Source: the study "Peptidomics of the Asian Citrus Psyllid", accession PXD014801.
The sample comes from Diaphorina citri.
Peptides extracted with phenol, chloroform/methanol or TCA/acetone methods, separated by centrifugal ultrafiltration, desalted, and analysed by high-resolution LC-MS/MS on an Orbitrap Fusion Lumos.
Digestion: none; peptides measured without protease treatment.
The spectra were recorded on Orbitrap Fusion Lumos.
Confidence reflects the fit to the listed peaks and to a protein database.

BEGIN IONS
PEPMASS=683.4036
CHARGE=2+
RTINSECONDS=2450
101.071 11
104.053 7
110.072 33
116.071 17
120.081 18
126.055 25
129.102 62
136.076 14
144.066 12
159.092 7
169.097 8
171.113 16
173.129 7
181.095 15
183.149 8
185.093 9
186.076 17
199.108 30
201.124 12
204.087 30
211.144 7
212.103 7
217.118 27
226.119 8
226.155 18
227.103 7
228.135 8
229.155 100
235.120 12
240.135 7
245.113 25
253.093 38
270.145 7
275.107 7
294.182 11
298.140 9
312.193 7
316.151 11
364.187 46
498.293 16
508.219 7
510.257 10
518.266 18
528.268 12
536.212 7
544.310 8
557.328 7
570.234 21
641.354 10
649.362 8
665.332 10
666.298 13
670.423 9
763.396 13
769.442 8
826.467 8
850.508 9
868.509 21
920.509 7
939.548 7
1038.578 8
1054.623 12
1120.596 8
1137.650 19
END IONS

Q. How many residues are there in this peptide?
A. Number of residues: 13.

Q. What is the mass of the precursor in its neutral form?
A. It comes to 1364.793 Da, via (m/z − 1.00728) × 2.

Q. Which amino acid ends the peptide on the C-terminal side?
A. Leucine or isoleucine [L/I].

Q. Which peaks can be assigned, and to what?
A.
y2 229.155
y5 498.293
y10 1054.623
b2 199.108
b3 312.193
b5 528.268
b6 641.354
b7 769.442
b8 868.509
b11 1137.650
y2-H2O 211.144
b2-H2O 181.095
b3-H2O 294.182
b5-H2O 510.257
b8-H2O 850.508
a2 171.113
internal PTA 270.145

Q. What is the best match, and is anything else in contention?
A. PTISEIKVPTAPL, confident